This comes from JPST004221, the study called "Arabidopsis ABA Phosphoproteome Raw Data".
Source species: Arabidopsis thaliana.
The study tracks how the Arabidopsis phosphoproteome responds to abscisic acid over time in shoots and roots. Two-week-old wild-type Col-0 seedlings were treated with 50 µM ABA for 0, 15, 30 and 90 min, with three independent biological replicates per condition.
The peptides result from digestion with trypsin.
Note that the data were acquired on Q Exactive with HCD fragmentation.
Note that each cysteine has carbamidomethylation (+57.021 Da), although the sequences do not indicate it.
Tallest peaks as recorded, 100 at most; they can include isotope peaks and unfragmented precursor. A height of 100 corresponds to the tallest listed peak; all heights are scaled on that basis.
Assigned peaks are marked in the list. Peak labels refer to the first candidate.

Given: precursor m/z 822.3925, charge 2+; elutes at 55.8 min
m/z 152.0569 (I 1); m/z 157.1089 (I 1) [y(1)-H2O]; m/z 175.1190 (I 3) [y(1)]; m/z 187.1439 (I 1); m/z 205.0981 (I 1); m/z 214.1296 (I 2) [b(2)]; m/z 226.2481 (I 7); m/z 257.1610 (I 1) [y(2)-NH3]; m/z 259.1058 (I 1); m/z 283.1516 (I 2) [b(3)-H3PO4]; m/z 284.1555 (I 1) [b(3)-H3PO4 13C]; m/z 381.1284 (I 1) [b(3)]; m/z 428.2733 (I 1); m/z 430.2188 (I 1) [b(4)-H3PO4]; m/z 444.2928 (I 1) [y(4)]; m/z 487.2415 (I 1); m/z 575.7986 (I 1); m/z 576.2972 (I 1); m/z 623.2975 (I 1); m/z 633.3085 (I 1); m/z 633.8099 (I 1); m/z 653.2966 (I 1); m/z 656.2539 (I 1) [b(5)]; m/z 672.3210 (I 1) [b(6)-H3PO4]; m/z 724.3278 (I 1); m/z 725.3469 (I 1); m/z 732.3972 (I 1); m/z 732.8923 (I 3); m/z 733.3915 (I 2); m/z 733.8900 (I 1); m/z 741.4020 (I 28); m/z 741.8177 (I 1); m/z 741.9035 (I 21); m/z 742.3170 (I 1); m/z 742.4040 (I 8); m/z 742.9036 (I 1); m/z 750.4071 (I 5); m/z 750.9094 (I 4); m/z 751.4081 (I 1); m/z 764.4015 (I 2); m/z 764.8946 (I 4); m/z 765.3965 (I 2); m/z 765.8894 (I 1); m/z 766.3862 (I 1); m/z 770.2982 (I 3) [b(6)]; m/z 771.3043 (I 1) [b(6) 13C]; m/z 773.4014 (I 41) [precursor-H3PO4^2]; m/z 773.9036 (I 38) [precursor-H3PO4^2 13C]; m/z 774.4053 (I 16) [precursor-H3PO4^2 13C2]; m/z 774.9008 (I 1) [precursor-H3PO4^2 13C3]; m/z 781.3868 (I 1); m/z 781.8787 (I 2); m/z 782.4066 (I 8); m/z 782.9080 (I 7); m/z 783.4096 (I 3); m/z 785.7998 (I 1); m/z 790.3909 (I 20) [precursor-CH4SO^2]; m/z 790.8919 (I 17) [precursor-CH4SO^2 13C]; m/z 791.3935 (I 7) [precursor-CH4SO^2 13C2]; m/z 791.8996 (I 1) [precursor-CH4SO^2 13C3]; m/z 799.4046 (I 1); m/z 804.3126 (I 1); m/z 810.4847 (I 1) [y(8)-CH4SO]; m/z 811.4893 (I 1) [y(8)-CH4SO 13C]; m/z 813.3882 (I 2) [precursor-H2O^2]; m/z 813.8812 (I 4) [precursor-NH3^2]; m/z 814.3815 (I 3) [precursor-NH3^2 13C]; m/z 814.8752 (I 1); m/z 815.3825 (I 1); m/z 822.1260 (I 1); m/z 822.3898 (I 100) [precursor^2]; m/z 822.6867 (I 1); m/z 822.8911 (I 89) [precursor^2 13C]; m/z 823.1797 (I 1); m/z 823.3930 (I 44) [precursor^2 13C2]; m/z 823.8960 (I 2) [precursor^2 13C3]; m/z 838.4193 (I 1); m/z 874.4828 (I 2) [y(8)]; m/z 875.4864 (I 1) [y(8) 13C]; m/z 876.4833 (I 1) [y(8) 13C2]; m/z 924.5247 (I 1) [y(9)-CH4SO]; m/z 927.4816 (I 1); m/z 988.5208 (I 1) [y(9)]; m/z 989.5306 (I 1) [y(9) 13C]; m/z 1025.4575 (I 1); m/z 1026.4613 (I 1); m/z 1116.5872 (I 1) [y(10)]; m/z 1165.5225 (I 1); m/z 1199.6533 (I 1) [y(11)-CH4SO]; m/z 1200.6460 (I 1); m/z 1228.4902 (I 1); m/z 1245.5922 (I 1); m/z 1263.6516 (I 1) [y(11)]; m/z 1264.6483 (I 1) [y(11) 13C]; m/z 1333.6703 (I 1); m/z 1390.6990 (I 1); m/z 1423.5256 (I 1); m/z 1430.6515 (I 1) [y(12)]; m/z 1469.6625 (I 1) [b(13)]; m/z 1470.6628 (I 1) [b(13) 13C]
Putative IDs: {"RGS(+79.97)FQNPSVM(+15.99)AVVR": "almost certain, 99%"}
Precursor mass error: +3.3 ppm | Intensity explained: 76% | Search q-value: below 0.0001 | Stretches of unproven order: R1-G2, P7-M10, A11-V13